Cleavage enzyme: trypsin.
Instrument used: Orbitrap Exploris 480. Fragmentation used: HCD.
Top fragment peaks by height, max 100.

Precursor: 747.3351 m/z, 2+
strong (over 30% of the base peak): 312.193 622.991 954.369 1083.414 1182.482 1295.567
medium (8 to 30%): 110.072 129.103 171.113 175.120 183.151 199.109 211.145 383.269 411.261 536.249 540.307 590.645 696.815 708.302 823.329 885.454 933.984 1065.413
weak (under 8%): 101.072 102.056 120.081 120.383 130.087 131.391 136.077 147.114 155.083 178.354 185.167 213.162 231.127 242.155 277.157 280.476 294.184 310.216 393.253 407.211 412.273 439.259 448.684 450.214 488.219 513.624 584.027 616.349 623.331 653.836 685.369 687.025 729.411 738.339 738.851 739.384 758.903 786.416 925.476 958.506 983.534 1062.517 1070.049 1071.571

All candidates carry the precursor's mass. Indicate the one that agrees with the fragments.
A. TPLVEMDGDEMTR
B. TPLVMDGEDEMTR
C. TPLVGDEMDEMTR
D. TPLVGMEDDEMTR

A fits best.

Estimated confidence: very high
Fragment assignments: E immonium (102.056) | a2 (171.113) | y1 (175.120) | internal-PL-CO (183.151) | internal-LV-CO (185.167) | b2 (199.109) | internal-PL (211.145) | internal-LV (213.162) | b3-H2O (294.184) | internal-PLV (310.216) | b3 (312.193) | a4 (383.269) | b4-H2O (393.253) | y3 (407.211) | b4 (411.261) | internal-PLVE (439.259) | y4 (536.249) | b5 (540.307) | y12²⁺ (696.815) | y6 (708.302) | p-H2O²⁺ (738.339) | y7 (823.329) | y8 (954.369) | y9-H2O (1065.413) | y9 (1083.414) | y10 (1182.482) | y11 (1295.567)